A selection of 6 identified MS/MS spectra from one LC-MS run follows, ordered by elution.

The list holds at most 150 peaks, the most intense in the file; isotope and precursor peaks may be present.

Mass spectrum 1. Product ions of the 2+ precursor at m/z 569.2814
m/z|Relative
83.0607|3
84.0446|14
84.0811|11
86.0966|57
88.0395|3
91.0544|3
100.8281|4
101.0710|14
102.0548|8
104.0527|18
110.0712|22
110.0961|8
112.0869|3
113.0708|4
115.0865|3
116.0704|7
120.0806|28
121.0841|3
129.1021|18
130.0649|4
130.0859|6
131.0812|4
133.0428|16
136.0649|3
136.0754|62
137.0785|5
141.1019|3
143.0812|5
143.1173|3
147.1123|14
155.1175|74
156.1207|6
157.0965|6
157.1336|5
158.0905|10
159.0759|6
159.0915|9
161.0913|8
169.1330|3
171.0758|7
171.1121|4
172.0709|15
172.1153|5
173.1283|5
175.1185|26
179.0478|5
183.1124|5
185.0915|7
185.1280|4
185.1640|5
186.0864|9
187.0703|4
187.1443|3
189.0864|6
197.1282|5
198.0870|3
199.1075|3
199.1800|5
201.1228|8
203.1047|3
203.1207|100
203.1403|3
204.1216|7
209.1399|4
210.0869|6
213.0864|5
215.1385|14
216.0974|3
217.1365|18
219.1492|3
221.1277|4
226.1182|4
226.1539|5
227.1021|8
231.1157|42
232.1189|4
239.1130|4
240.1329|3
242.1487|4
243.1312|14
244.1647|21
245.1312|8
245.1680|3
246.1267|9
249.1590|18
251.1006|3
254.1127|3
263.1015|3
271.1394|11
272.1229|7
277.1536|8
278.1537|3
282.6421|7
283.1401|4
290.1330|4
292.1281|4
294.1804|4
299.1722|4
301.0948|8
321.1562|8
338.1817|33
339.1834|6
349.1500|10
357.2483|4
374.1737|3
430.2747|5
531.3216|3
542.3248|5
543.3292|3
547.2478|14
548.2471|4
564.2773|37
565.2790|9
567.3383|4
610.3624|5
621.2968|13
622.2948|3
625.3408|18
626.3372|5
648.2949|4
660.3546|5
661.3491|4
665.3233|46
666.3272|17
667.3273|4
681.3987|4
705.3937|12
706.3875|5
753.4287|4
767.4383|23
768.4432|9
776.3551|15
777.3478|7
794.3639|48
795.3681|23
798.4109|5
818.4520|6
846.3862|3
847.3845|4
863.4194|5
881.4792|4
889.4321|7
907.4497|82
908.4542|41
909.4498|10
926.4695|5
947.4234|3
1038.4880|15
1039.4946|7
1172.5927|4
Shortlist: {"VMLETPEYR": "90%"}
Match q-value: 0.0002
Ions assigned:
  203.1207 a2+
  907.4497 y7+
  136.0754 imm Y
  86.0966 imm L/I
  794.3639 y6+
  665.3233 y5+
  231.1157 b2+
  908.4542 y7+ 13C
  564.2773 y4+
  338.1817 y2+
  175.1185 y1+
  795.3681 y6+ 13C
  217.1365 int ML-CO
  104.0527 imm M
  666.3272 y5+ 13C
  776.3551 y6-H2O+
  1038.4880 y8+
  215.1385 int LE-CO
  547.2478 y4-NH3+
  84.0446 imm E-H2O
  243.1312 int LE
  909.4498 y7+ 13C2
  158.0905 y1-NH3+
  565.2790 y4+ 13C
  321.1562 y2-NH3+
  227.1021 int PE
  102.0548 imm E
  245.1312 int ML
  1039.4946 y8+ 13C
  204.1216 a2+ 13C
  282.6421 y4++
  889.4321 y7-H2O+
  339.1834 y2+ 13C
  137.0785 imm Y 13C
  648.2949 y5-NH3+
  548.2471 y4-NH3+ 13C
  667.3273 y5+ 13C2
  171.1121 int TP-CO
  232.1189 b2+ 13C
  112.0869 imm R-NH3
  374.1737 int MLE
  199.1075 int TP

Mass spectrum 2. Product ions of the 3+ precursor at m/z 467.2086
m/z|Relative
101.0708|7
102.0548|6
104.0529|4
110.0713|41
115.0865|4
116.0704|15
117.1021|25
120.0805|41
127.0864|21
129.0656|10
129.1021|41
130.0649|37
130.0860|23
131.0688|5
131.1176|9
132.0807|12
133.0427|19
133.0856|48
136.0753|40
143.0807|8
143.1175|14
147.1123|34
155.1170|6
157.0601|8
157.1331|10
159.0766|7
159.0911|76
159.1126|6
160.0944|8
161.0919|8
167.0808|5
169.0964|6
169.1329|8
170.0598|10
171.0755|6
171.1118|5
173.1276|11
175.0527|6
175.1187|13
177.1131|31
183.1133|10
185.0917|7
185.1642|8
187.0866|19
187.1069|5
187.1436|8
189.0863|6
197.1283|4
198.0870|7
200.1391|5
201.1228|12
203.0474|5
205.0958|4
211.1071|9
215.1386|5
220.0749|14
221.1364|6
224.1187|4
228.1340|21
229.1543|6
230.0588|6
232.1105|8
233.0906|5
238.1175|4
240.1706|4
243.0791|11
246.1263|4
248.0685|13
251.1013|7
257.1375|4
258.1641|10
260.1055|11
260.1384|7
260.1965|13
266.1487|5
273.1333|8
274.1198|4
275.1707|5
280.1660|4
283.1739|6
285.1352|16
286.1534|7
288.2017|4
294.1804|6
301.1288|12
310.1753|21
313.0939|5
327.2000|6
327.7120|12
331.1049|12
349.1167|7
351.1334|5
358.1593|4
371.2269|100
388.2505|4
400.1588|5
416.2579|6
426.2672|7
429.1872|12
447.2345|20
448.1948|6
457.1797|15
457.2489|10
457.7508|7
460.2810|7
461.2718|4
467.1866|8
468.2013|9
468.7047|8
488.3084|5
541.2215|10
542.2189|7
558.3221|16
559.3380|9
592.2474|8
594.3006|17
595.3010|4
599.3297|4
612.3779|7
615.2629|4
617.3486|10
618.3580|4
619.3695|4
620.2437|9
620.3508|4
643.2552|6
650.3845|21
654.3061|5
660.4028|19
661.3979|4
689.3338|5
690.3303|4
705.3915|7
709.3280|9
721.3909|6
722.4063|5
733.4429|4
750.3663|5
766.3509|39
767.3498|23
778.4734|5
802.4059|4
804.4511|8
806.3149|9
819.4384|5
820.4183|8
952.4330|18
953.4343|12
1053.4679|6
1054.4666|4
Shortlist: {"VC(cam)STWGDFHYK": "99%"}
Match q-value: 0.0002
Taxon: Homo sapiens
Ions assigned:
  159.0911 imm W
  120.0805 imm F
  110.0713 imm H
  129.1021 y1-H2O+
  136.0753 imm Y
  766.3509 y6+
  147.1123 y1+
  130.0860 y1-NH3+
  767.3498 y6+ 13C
  310.1753 y2+
  447.2345 y3+
  133.0427 imm C(cam)
  952.4330 y7+
  594.3006 y4+
  457.1797 int GDFH
  953.4343 y7+ 13C
  331.1049 int C(cam)ST-H2O
  260.1055 b2+
  806.3149 b7+
  709.3280 y5+
  160.0944 imm W 13C
  232.1105 a2+
  349.1167 int C(cam)ST
  1053.4679 y8+
  448.1948 int FHY
  400.1588 int DFH
  595.3010 y4+ 13C
  1054.4666 y8+ 13C
  224.1187 y3++

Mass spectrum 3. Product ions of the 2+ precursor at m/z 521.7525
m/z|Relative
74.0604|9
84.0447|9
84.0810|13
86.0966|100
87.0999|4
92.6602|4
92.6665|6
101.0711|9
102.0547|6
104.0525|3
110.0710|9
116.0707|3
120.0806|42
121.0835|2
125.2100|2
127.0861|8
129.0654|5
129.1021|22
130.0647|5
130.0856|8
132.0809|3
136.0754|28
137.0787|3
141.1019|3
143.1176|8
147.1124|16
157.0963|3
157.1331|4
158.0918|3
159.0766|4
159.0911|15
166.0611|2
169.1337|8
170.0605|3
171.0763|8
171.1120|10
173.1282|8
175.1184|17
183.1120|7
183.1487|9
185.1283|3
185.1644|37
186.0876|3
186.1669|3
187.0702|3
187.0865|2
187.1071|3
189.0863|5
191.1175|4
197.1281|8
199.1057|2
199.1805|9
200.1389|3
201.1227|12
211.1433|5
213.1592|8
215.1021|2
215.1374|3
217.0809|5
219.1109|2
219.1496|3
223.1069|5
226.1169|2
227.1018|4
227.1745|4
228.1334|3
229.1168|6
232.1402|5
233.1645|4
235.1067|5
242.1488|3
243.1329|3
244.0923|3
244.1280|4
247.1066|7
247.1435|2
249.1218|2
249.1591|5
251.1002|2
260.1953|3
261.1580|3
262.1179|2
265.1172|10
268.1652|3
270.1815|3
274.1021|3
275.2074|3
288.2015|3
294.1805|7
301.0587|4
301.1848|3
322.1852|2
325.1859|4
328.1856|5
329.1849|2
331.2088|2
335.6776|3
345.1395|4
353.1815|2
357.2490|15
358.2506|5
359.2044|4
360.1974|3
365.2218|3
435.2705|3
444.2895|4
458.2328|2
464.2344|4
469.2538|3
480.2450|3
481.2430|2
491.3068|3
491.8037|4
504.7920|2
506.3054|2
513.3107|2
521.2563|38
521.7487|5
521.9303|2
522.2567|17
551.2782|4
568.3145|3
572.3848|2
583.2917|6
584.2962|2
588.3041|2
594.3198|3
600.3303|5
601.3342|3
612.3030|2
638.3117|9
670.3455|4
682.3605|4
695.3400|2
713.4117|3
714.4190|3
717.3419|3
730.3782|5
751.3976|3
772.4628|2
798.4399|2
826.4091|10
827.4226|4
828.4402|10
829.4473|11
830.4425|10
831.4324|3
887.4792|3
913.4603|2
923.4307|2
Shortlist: {"TDGSVNFFR": "90%"}
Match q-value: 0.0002
Taxon: Homo sapiens
Ions assigned:
  120.0806 imm F
  175.1184 y1+
  826.4091 y7+
  74.0604 a1+
  583.2917 y4+
  217.0809 b2+
  189.0863 a2+
  521.7487 precursor++
  682.3605 y5+
  158.0918 y1-NH3+
  274.1021 b3+
  751.3976 y6-H2O+
  469.2538 y3+
  584.2962 y4+ 13C
  121.0835 imm F 13C
  322.1852 y2+
  923.4307 y8-H2O+

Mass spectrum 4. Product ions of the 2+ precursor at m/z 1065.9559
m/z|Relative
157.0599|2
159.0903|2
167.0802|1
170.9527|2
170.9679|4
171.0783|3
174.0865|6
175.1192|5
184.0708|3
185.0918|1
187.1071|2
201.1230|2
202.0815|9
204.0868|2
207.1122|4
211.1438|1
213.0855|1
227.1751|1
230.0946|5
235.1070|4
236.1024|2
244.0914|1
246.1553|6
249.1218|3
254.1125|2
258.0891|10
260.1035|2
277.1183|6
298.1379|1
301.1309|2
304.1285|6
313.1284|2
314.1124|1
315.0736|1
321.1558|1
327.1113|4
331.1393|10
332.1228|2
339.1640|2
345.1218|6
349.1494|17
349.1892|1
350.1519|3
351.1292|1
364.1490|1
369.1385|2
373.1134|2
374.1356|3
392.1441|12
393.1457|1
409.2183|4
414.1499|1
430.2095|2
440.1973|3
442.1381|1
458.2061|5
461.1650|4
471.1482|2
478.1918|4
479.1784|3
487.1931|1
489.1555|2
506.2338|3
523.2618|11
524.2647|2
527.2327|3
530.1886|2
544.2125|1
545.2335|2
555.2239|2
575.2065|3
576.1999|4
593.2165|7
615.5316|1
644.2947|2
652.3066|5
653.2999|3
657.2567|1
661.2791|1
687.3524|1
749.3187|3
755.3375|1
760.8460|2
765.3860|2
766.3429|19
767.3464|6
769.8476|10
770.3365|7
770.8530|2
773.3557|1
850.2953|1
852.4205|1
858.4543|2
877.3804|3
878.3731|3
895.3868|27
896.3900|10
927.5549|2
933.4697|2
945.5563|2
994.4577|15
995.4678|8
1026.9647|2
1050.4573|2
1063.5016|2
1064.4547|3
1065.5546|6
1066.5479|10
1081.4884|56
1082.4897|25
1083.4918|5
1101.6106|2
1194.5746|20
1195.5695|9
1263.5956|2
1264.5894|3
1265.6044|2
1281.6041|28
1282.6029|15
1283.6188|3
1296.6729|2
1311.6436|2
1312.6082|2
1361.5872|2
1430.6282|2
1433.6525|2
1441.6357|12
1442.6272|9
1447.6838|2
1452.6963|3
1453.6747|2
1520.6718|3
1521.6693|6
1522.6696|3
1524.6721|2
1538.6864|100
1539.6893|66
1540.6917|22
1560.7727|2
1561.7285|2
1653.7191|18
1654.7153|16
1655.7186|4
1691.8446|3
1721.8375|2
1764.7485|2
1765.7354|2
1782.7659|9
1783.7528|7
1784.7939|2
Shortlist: {"NSFEDPC(cam)SLSVENENYAR": "99%"}
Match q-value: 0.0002
Taxon: Homo sapiens
Ions assigned:
  1538.6864 y13+
  1539.6893 y13+ 13C
  1081.4884 y9+
  1281.6041 y11+
  895.3868 y7+
  1082.4897 y9+ 13C
  1540.6917 y13+ 13C2
  1194.5746 y10+
  766.3429 y6+
  1653.7191 y14+
  349.1494 b3+
  1654.7153 y14+ 13C
  994.4577 y8+
  1282.6029 y11+ 13C
  1441.6357 y12+
  392.1441 int FED
  523.2618 y4+
  896.3900 y7+ 13C
  769.8476 y13++
  258.0891 int PC(cam)
  331.1393 b3-H2O+
  1195.5695 y10+ 13C
  202.0815 b2+
  1782.7659 y15+
  1442.6272 y12+ 13C
  995.4678 y8+ 13C
  593.2165 b5+
  345.1218 int PC(cam)S
  277.1183 int FE
  1521.6693 y13-NH3+
  767.3464 y6+ 13C
  246.1553 y2+
  174.0865 a2+
  652.3066 y5+
  175.1192 y1+
  1083.4918 y9+ 13C2
  458.2061 int PC(cam)SL
  230.0946 int PC(cam)-CO
  409.2183 y3+
  235.1070 int SF
  1655.7186 y14+ 13C2
  461.1650 b4-NH3+
  207.1122 int SF-CO
  478.1918 b4+
  327.1113 int PC(cam)S-H2O
  350.1519 b3+ 13C
  479.1784 int SFED
  1522.6696 y13-NH3+ 13C
  506.2338 y4-NH3+
  749.3187 y6-NH3+
  1520.6718 y13-H2O+
  575.2065 b5-H2O+
  1264.5894 y11-H2O+ 13C
  249.1218 int FE-CO
  374.1356 int FED-H2O
  184.0708 b2-H2O+
  877.3804 y7-H2O+
  332.1228 b3-NH3+
  524.2647 y4+ 13C
  1263.5956 y11-H2O+
  545.2335 int PC(cam)SLS
  1764.7485 y15-H2O+
  187.1071 int SV
  760.8460 y13-H2O++
  201.1230 int SL
  850.2953 b7+
  364.1490 int SFE
  393.1457 int FED 13C
  244.0914 int EN
  321.1558 a3+
  213.0855 int DP
  185.0918 int DP-CO

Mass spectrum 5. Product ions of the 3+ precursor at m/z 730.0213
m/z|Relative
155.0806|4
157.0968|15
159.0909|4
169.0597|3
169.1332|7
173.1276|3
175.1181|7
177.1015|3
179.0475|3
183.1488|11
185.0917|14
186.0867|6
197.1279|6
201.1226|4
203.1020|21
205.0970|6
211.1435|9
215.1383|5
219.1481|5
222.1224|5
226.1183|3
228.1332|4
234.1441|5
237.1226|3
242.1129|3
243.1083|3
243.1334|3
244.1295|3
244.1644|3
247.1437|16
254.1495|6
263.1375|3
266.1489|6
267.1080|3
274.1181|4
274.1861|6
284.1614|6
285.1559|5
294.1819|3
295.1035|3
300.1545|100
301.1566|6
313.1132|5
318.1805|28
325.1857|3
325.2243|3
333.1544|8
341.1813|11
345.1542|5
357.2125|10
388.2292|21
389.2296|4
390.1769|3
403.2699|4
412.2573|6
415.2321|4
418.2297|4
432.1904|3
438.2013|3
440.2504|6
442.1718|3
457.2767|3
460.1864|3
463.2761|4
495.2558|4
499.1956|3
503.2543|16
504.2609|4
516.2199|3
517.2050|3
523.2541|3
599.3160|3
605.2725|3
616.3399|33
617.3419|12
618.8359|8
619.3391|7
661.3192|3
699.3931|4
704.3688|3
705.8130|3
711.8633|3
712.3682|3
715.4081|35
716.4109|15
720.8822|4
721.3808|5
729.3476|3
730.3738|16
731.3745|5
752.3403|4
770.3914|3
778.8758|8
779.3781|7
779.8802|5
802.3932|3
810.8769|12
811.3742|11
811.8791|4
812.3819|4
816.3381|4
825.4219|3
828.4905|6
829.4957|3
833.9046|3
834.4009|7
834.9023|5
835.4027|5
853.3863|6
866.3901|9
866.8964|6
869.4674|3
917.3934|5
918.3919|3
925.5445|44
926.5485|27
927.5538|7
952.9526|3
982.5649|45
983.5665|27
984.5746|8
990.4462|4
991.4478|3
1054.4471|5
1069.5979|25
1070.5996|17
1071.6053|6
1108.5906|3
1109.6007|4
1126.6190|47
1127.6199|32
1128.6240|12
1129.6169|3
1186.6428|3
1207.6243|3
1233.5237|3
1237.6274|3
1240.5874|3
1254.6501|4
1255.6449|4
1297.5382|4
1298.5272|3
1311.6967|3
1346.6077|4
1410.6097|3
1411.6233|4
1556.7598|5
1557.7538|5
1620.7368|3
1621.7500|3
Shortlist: {"SPVGVQPILNEHTFC(cam)AGM(ox)SK": "90%"}
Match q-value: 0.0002
Taxon: Homo sapiens
Ions assigned:
  157.0968 a2+
  185.0917 b2+
  810.8769 y14++
  811.3742 y14++ 13C
  341.1813 b4+
  866.3901 y15-NH3++
  778.8758 y14-CH4SO++
  779.3781 y14-CH4SO++ 13C
  853.3863 y8-CH4SO+
  866.8964 y15-NH3++ 13C
  266.1489 b3-H2O+
  284.1614 b3+
  412.2573 a5+
  440.2504 b5+
  234.1441 y2+
  779.8802 y14-CH4SO++ 13C2
  1054.4471 y9+
  1556.7598 y14-CH4SO+
  1557.7538 y14-CH4SO+ 13C
  917.3934 y8+
  752.3403 y7-CH4SO+
  1254.6501 b12-NH3+
  811.8791 y14++ 13C2
  1297.5382 y11+
  1346.6077 y12-CH4SO+
  990.4462 y9-CH4SO+
  1255.6449 b12-NH3+ 13C
  816.3381 y7+
  1411.6233 y12+ 13C
  812.3819 y14++ 13C3
  1620.7368 y14+
  438.2013 y4+
  705.8130 y12++
  952.9526 y17++
  918.3919 y8+ 13C
  605.2725 y6-CH4SO+
  1621.7500 y14+ 13C
  1410.6097 y12+
  1233.5237 y11-CH4SO+
  991.4478 y9-CH4SO+ 13C

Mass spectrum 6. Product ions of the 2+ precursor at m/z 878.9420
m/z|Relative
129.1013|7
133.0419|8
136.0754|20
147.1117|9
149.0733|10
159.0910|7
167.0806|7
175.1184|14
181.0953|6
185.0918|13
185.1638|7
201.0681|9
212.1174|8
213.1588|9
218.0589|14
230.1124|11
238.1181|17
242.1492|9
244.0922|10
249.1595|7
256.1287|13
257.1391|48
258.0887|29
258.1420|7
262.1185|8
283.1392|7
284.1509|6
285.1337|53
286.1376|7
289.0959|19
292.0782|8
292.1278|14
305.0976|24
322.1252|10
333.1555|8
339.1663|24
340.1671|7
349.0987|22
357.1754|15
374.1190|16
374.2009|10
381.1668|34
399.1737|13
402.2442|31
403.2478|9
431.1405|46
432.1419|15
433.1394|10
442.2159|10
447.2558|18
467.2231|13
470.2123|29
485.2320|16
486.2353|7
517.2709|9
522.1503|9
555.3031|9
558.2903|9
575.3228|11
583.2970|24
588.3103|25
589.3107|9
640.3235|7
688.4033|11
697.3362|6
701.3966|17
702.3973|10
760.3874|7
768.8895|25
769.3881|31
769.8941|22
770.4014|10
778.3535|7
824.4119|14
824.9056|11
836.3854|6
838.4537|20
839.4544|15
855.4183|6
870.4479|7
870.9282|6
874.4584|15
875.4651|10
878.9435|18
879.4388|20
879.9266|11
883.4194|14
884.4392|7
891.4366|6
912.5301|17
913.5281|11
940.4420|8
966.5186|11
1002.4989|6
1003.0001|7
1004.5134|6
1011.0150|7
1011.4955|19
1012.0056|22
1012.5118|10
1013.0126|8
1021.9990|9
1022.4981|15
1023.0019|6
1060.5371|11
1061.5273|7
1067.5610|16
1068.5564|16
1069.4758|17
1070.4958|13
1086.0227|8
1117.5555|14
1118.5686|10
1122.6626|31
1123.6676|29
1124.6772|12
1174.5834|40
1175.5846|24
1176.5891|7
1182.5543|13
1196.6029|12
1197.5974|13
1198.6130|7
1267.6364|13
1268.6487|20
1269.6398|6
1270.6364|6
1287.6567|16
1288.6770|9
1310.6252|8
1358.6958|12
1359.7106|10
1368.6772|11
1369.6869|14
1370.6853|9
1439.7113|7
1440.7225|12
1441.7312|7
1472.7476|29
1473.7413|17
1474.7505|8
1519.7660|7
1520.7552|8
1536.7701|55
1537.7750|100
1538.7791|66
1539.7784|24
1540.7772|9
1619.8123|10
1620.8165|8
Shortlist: {"HFNALGGWGELQNSVK": "99%"}
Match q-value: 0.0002
Taxon: Homo sapiens
Ions assigned:
  285.1337 b2+
  257.1391 a2+
  1174.5834 y11+
  381.1668 b3-H2O+
  470.2123 b4+
  1472.7476 y14+
  1175.5846 y11+ 13C
  583.2970 b5+
  879.4388 precursor++ 13C
  878.9435 precursor++
  447.2558 y4+
  1473.7413 y14+ 13C
  1069.4758 b10+
  485.2320 int ELQN
  1287.6567 y12+
  874.4584 y8+
  1117.5555 y10+
  883.4194 b8+
  399.1737 b3+
  1182.5543 b11+
  1358.6958 y13+
  575.3228 y5+
  1060.5371 y9+
  688.4033 y6+
  875.4651 y8+ 13C
  1359.7106 y13+ 13C
  442.2159 b8++
  1619.8123 y15+
  1118.5686 y10+ 13C
  147.1117 y1+
  242.1492 int ALG
  555.3031 a5+
  558.2903 y5-NH3+
  333.1555 int FNA
  1474.7505 y14+ 13C2
  1310.6252 b12+
  940.4420 b9+
  1620.8165 y15+ 13C
  486.2353 int WGEL
  1176.5891 y11+ 13C2
  286.1376 b2+ 13C
  640.3235 b6+
  159.0910 imm W
  129.1013 y1-H2O+
  258.1420 a2+ 13C
  1270.6364 y12-NH3+
  697.3362 b7+
  855.4183 a8+

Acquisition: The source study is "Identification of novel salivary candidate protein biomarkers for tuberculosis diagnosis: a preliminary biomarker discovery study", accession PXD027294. The specimen is from Homo sapiens. Sample conditions: material: saliva. For digestion, trypsin was used. Data were collected with HCD fragmentation on Q Exactive.